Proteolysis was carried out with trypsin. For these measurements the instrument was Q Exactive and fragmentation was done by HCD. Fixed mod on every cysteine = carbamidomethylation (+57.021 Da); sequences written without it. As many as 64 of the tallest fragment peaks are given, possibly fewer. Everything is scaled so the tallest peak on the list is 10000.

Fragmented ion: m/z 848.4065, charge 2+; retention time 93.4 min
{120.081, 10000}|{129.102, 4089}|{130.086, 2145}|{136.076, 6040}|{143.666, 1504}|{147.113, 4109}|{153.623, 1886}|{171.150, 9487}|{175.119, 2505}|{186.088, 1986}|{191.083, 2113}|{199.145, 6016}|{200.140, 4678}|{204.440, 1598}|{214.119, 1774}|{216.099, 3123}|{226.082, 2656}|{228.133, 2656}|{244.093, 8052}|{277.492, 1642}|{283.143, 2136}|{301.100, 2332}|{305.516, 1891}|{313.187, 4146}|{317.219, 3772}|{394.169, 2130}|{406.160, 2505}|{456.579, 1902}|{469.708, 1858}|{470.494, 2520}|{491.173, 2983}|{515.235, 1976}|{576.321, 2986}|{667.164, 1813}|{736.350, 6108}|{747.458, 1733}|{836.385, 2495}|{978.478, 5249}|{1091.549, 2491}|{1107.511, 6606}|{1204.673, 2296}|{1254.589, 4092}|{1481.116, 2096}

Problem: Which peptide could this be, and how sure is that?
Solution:
1. VVNEFEEICCVAVK (confidence 0.99)

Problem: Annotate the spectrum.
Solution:
ion	m/z
imm. F	120.081
y1-H2O	129.102
y1-NH3	130.086
y1	147.113
a2	171.150
b2	199.145
internal-VN	214.119
internal-NE-CO	216.099
internal-NE-H2O	226.082
internal-NE	244.093
b3	313.187
y3	317.219
internal-EFE	406.160
internal-CCVA	491.173
y5	576.321
y6	736.350
y8	978.478
y9	1107.511
y10	1254.589

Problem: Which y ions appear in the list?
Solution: y1, y3, y5, y6, y8, y9 and y10.

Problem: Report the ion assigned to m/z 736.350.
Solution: The ion y6 gives the peak at m/z 736.350; it corresponds to the last 6 residues (CCVAVK), charge 1+.